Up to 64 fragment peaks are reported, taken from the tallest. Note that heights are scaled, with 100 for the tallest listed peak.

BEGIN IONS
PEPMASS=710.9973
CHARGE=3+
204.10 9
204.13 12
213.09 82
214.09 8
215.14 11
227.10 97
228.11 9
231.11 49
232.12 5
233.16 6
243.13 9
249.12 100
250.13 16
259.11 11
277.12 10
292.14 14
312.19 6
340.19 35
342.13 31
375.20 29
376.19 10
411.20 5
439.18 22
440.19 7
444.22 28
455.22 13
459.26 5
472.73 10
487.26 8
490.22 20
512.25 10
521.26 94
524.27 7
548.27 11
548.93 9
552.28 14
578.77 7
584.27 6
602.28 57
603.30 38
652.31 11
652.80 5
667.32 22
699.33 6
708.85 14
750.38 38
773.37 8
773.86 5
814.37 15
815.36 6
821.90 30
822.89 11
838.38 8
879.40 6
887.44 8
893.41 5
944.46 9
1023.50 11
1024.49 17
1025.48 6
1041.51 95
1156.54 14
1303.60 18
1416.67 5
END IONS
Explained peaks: y4 = 375.20, y5 +D = 490.22, y6 +L = 603.30, y7 +F = 750.38, y8 +H = 887.44, y8++ = 444.22, y9 +G = 944.46, y9++ = 472.73, y10 +P = 1041.51, y10++ = 521.26, y11 +D = 1156.54, y11++ = 578.77, y12 +F = 1303.60, y12++ = 652.31, y13 +I = 1416.67, y13++ = 708.85, y14++ +E = 773.37, y15++ +P = 821.90, y16++ +D = 879.40, b2 +EF = 277.12, y10-H2O = 1023.50, y10-NH3 = 1024.49, y10-H2O++ = 512.25, b2-H2O = 259.11, a2 = 249.12, internal-PGH = 292.14, internal-DPE = 342.13, internal-IFD = 376.19, internal-PDPE = 439.18, internal-PEIFD = 602.28, internal-PGHFLD = 667.32, internal-PDPEIF = 699.33
Peptide matches:
* EFPDPEIFDPGHFLDGNGK: near certain, 99%
PTMs: none
Molecular formula: C98H135N23O31
Calculated mass: 2129.9694 Da
Error: +0.3 ppm
Cleavages seen: 14 of 18
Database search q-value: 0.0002
Neutral mass: 2129.970 Da
Order not fixed by the main ion series: E1-F2, G16-K19

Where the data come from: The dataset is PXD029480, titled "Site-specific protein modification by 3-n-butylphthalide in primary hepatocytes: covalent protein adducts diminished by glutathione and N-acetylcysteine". The specimen is from Rattus norvegicus. Digestion enzyme: trypsin. For these measurements the instrument was Q Exactive HF-X.